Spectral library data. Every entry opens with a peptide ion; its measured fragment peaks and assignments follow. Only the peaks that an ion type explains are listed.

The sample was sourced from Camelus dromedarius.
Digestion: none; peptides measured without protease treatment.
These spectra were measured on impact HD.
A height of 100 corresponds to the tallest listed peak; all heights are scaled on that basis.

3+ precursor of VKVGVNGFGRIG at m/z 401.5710
327.239;26.92(b3) 328.162;10.63(int(GVNG)) 345.219;27.90(y3) 356.266;30.88(a4) 384.257;25.00(b4) 483.328;12.47(b5)
549.313;87.55(y5) 552.319;14.64(y11^2) 589.312;16.46(y6-NH3) 606.334;100.00(y6) 654.399;12.52(b7) 720.372;46.56(y7)
Est. probability: 99%